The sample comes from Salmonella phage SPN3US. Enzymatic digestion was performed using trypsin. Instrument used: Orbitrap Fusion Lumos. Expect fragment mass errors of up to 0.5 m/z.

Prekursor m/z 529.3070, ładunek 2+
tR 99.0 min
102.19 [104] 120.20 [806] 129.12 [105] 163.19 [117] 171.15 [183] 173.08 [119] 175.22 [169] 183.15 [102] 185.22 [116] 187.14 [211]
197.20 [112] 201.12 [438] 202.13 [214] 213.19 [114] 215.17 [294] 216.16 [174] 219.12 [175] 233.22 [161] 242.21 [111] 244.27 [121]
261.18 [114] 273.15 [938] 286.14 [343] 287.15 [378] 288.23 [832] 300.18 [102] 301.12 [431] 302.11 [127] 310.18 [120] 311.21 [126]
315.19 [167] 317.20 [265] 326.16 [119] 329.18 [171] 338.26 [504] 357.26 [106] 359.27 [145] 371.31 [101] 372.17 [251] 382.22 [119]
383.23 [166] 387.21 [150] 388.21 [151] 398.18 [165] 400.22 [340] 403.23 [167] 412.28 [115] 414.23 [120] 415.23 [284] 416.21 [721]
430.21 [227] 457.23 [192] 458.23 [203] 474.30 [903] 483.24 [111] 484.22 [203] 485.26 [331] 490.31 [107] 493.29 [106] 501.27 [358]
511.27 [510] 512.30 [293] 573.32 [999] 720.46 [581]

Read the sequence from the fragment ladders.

With m/z 529.3070 and charge 2+, the precursor has a neutral mass of 1056.599 Da.

Reading the y ions from the C-terminus, with water plus a proton (19.018) as the start:
y1 175.22: +156.20 = R
y2 288.23: +113.01 = L/I
y3 403.23: +115.00 = D
y4 474.30: +71.07 = A
y5 573.32: +99.02 = V
y6 720.46: +147.14 = F
Spacing between the final y ion and MH+: 337.15 = a gap (residues unknown)

Stepping through the b ions from the N-terminus, beginning from a proton (1.007):
b 338.26: +337.25 = a gap (residues unknown)
b 485.26: +147.00 = F

Result: {337.25}FVADLR, incomplete where a mass is shown. Any L could be I.

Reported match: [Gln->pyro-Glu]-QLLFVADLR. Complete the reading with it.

- [Gln->pyro-Glu]-QLL: calculated 337.200, observed 337.25
The whole peptide comes to 1056.597 Da, against 1056.599 measured.

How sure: firm, 99%
Marked peaks: 120.20 (imm(F)); 175.22 (y1); 197.20 (a2); 287.15 (y5^2); 288.23 (y2); 310.18 (a3); 338.26 (b3); 403.23 (y3); 474.30 (y4); 485.26 (b4); 573.32 (y5); 720.46 (y6)